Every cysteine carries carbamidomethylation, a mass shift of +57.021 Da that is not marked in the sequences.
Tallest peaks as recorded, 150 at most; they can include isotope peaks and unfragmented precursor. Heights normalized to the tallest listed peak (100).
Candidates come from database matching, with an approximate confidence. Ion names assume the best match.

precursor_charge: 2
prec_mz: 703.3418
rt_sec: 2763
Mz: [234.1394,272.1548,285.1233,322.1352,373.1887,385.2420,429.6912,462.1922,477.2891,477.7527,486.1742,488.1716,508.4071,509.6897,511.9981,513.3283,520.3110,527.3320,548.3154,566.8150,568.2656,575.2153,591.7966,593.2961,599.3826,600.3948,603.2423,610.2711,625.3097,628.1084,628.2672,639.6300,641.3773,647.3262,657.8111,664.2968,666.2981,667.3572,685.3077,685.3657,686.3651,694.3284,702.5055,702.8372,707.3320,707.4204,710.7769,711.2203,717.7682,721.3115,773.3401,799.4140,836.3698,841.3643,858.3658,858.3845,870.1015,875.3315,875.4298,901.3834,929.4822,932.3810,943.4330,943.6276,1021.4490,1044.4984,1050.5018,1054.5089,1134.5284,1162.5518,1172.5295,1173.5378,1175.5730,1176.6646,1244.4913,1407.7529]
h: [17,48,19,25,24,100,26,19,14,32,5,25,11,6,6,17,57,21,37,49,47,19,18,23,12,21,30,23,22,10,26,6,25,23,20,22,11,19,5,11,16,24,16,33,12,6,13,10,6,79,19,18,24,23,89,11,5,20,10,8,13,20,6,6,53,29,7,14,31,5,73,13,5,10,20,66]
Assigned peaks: y(5) at 664.2968, y(6) at 721.3115, y(7) at 858.3658, y(7)(2+) at 429.6912, y(8) at 1021.4490, y(9) at 1134.5284, b(4) at 385.2420, b(5) at 548.3154, b(6) at 685.3657, b(10) at 1172.5295, y(7)-NH3 at 841.3643, b(6)-H2O at 667.3572, a(5) at 520.3110, parent-H2O(2+) at 694.3284, b(10) 13C at 1173.5378
Proposed peptide: TGLLYHGWDESK [0.99]
Modified residues: none | Matched intensity: 37% | Bond coverage: 6 of 11 | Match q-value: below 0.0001 | Protein: Unsaturated rhamnogalacturonyl hydrolase (SAMN05444388_1075, A0A1M5QFC4) | Protein positions: 217-228 | Protein's organism: Flavobacterium johnsoniae | Residues the ladder does not order: T1-L3, W8-E10, S11-K12

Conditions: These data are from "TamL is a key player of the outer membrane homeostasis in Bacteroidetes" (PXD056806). This one is from Flavobacterium johnsoniae. Experimental condition: medium: CYE medium. The peptides result from digestion with trypsin. Run on timsTOF Pro.